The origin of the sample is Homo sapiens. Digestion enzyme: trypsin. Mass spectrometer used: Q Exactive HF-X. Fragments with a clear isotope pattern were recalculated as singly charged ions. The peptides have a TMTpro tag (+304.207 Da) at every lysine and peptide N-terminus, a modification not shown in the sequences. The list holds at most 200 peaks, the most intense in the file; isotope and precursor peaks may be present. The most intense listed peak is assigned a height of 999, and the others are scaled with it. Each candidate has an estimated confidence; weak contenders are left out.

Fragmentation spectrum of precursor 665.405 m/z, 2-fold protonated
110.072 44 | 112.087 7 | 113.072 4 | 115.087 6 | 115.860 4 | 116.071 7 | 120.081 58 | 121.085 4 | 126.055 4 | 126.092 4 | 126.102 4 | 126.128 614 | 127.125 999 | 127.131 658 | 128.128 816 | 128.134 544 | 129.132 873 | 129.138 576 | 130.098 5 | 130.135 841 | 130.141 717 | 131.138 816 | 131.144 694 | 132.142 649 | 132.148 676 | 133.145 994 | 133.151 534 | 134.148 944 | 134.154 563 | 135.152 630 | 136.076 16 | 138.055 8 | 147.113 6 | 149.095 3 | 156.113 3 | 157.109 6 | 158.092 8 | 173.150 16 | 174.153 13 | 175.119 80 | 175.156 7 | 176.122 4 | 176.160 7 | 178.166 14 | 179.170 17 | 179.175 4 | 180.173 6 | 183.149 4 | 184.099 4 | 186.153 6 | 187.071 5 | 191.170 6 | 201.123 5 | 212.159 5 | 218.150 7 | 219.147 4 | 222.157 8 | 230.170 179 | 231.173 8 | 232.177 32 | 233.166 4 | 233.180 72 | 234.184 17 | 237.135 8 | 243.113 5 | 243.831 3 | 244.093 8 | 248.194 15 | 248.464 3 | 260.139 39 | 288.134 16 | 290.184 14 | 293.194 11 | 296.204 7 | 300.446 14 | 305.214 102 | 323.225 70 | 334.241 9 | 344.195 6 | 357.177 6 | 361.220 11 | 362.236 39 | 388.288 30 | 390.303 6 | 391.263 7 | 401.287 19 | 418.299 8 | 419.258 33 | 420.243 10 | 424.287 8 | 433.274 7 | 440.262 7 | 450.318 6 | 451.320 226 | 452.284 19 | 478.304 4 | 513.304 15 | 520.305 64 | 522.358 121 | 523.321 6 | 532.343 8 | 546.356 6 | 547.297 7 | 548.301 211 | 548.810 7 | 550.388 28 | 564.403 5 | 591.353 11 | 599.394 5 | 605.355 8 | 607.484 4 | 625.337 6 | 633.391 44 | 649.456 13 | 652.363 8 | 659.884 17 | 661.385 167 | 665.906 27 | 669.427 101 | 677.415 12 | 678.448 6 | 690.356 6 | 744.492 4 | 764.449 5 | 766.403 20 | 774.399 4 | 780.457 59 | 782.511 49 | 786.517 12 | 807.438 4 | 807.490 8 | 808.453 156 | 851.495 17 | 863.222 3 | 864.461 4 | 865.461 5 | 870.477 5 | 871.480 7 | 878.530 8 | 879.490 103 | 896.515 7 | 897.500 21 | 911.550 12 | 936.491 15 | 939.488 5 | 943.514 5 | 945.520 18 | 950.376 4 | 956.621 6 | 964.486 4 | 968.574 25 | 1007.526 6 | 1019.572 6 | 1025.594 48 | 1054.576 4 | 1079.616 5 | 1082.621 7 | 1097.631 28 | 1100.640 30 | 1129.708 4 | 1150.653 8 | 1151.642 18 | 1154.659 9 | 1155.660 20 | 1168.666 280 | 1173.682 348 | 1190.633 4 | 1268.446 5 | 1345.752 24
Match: GGELFAK
Probability correct: 0.99
Modifications: only the fixed ones
Chemical formula: C49[13C]14H102N10[15N]4O16
Calculated mass: 1328.7949 Da
Species: Homo sapiens
Residues the ladder does not order: none
Labelled peaks: [(127.125, "reporter"), (133.145, "reporter"), (134.148, "reporter"), (129.132, "reporter"), (130.135, "reporter"), (128.128, "reporter"), (131.138, "reporter"), (130.141, "reporter"), (131.144, "reporter"), (132.148, "reporter"), (127.131, "reporter"), (132.142, "reporter"), (135.152, "reporter"), (126.128, "reporter"), (129.138, "reporter"), (134.154, "reporter"), (128.134, "reporter"), (133.151, "reporter"), (451.320, "y1"), (548.301, "b3"), (661.385, "b4"), (808.453, "b5"), (522.358, "y2"), (879.490, "b6"), (305.214, "whole tag"), (669.427, "y3"), (520.305, "a3"), (780.457, "a5"), (120.081, "imm. F"), (782.511, "y4"), (633.391, "a4"), (362.236, "b1"), (419.258, "b2"), (968.574, "y6"), (851.495, "a6"), (911.550, "y5"), (334.241, "a1"), (391.263, "a2"), (121.085, "imm. F isotope")]